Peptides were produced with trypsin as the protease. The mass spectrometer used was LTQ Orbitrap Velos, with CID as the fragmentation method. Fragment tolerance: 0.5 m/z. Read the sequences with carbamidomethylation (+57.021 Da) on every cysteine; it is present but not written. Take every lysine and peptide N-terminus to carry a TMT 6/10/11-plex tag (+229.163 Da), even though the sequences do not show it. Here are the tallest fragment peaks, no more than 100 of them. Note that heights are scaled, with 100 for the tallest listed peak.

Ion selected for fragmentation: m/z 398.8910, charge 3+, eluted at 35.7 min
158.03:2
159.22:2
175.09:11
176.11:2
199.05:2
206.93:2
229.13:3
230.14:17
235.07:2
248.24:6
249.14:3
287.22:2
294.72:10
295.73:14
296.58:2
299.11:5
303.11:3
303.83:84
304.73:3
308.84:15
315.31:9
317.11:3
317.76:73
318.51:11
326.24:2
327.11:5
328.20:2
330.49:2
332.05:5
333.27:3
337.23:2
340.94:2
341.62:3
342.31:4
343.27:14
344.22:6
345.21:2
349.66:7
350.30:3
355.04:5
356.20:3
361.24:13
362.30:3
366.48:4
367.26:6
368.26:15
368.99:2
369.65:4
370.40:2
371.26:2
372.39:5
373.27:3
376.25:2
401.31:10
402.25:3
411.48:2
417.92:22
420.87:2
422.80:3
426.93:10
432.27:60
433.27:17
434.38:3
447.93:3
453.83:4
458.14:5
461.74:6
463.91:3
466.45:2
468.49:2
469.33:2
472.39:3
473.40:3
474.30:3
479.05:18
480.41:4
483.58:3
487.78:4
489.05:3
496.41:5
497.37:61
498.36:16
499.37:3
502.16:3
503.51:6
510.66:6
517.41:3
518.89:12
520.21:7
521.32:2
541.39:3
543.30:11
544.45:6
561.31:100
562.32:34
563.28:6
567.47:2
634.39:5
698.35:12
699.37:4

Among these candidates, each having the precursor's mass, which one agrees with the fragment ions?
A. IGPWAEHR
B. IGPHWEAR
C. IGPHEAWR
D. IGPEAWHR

Answer C: IGPHEAWR. Matched b and y ions per candidate: 7 for A, 10 for B, 13 for C and 9 for D.

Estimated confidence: confident
Ions assigned: 175.09: y1 | 308.84: b4-H2O²⁺ | 315.31: a1 | 317.76: b4²⁺ | 343.27: b1 | 361.24: y2 | 362.30: y2 iso1 | 417.92: b6²⁺ or y7-H2O²⁺ | 426.93: y7²⁺ | 432.27: y3 | 433.27: y3 iso1 | 497.37: b3 | 498.36: b3 iso1 | 543.30: y4-H2O | 561.31: y4 | 562.32: y4 iso1 | 634.39: b4 | 698.35: y5 | 699.37: y5 iso1